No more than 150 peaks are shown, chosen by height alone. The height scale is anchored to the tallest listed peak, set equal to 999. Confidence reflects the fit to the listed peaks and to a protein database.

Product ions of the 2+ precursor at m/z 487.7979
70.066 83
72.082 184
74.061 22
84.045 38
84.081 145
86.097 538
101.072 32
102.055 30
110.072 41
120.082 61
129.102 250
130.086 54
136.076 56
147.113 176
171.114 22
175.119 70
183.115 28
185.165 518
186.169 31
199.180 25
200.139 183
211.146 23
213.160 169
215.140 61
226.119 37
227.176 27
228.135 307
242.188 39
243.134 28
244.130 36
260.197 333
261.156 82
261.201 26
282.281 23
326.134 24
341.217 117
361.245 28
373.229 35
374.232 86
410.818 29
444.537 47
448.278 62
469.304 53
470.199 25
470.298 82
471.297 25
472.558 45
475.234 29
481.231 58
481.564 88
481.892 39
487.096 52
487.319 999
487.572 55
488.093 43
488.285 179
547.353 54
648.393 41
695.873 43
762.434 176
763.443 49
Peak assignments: y1 (147.113), y2 (260.197), y3 (361.245), y4 (448.278), y6 (648.393), y7 (762.434), b2 (213.160), y1-H2O (129.102), y1-NH3 (130.086), y2-H2O (242.188), a2 (185.165), int. TL (215.140), V immonium (72.082), T immonium (74.061), K-NH3 immonium (84.081), L/I immonium (86.097), a2 iso1 (186.169), y2 iso1 (261.201), y7 iso1 (763.443)
Matches:
* LVNTVSTLK (0.99)
Elemental formula: C43H79N11O14 | Bonds covered: 6 of 8 | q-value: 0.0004 | Protein match: Transcription initiation factor TFIID subunit 4B (Taf4b, G5E8Z2) | Protein positions: 214-222 | Neutral mass: 973.581 Da | Residues the ladder does not order: L1-V2, T4-V5

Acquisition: Taxonomy: Mus musculus. The sample: strain: NRAS-mutated mouse melanoma cells; material: cultured melanoma cells; medium: HAM F-12 with 10% fetal bovine serum; extract: anti-ARAF immunoprecipitation, on-bead tryptic digest. Peptides were generated by digestion with trypsin. Data were collected with HCD fragmentation on Q Exactive HF-X.